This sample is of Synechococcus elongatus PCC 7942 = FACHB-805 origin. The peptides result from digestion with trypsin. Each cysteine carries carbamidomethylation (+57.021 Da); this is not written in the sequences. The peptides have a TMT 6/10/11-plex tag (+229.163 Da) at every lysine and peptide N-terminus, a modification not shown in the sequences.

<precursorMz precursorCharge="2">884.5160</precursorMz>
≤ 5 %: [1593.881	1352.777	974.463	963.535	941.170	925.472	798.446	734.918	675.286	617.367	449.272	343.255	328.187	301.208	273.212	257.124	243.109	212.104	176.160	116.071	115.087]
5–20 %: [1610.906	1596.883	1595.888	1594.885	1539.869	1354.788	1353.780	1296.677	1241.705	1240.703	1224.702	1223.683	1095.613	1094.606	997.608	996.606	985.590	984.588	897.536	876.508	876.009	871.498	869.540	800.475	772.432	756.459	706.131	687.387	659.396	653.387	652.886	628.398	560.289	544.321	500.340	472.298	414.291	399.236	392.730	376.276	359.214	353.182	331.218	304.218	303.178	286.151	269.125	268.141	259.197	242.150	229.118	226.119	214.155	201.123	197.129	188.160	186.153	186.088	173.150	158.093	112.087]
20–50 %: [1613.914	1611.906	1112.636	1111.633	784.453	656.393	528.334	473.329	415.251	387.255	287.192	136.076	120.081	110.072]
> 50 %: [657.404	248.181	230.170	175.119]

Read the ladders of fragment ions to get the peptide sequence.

From precursor m/z 884.5160 and charge 2+, the neutral mass comes to 1767.017 Da.

y ladder from the C-terminus, baseline water + proton = 19.018:
y1 175.119: +156.101 = R
y2 303.178: +128.059 = Q
y4 544.321: +241.143 = a gap that fits L/I + Q (order open)
y5 657.404: +113.083 = L/I
y6 772.432: +115.028 = D
y7 871.498: +99.066 = V
y8 984.588: +113.090 = L/I
y9 1112.636: +128.048 = Q
y10 1240.703: +128.067 = Q
y11 1353.780: +113.077 = L/I
Spacing between the final y ion and MH+: 414.24 = a gap that fits A + N, or G + Q, after taking off the terminal +229.16 (order open)

b series read N-terminus first; origin at a proton (1.007):
b1 287.192: +286.185 = G with the terminal +229.16
b2 415.251: +128.059 = Q
b3 528.334: +113.083 = L/I
b4 656.393: +128.059 = Q
b5 784.453: +128.060 = Q
b6 897.536: +113.083 = L/I
b7 996.606: +99.070 = V
b8 1111.633: +115.027 = D
b10 1352.777: +241.144 = a gap that fits L/I + Q (order open)
Subtract the last b ion from the whole peptide (MH+, less water): 397.24 = a stretch of undetermined residues

Joining the ladders at b 1352.777 and y 544.321: 128.07 = Q
Joining the ladders at b 1352.777 and y 303.178: 113.08 = L/I

The match is GQLQQIVDIQLQR (calculated mass 1767.021 Da). The steps do not tell L from I, so the letters chosen there are not shown by the ladders.

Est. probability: 0.99
Interpreted peaks: 230.170 -> tag ion, 657.404 -> y5+, 175.119 -> y1+, 415.251 -> b2+, 1112.636 -> y9+, 784.453 -> b5+, 656.393 -> b4+, 1111.633 -> b8+, 287.192 -> b1+, 387.255 -> a2+, 528.334 -> b3+, 242.150 -> internal-QL, 897.536 -> b6+, 500.340 -> a3+, 1354.788 -> y11+ M+1, 772.432 -> y6+, 1353.780 -> y11+, 158.093 -> y1-NH3+, 286.151 -> y2-NH3+, 1241.705 -> y10+ M+1, 871.498 -> y7+, 985.590 -> y8+ M+1, 399.236 -> y3-NH3+, 984.588 -> y8+, 303.178 -> y2+, 1095.613 -> y9-NH3+, 544.321 -> y4+, 756.459 -> a5+, 997.608 -> b7+ M+1, 1240.703 -> y10+, 996.606 -> b7+, 259.197 -> a1+, 214.155 -> internal-QL-CO, 628.398 -> a4+, 201.123 -> internal-DI-CO, 112.087 -> Imm-R-NH3, 1223.683 -> y10-NH3+, 1094.606 -> b8-NH3+, 229.118 -> internal-DI, 876.009 -> precursor-NH3++, 869.540 -> a6+, 257.124 -> internal-QQ, 328.187 -> internal-IVD, 1352.777 -> b10+